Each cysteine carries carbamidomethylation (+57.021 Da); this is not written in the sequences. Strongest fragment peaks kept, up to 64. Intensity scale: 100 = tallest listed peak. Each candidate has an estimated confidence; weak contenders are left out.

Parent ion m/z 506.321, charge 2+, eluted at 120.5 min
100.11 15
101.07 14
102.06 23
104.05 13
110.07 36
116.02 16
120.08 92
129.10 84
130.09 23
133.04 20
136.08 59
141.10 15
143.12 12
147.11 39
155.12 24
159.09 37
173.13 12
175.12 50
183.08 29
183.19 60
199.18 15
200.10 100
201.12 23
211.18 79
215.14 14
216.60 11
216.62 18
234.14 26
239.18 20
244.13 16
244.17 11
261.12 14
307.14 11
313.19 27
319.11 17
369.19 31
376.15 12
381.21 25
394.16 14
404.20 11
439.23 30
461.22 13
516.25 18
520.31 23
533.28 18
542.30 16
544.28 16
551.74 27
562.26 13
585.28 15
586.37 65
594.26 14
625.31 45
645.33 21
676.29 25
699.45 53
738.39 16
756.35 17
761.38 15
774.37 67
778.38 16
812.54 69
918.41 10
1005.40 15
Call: AQLLGLIQR
How sure: firm, 98%
Mods: none | Molecular formula: C45H82N14O12 | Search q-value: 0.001 | From protein: GTPase IMAP family member 4 (GIMAP4, Q9NUV9) | Residues: 203-211 | Species: Homo sapiens | Order not shown by the fragments: A1-Q2, G5-Q8
Peak labels: 175.12 is y1 +R, 586.37 is y5, 699.45 is y6 +L, 812.54 is y7 +L, 200.10 is b2 +AQ, 313.19 is b3 +L, 183.08 is b2-NH3, 101.07 is imm Q

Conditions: The analysed material came from Homo sapiens. The protein sample was treated with trypsin for digestion. Which instrument and fragmentation? Q Exactive HF and HCD.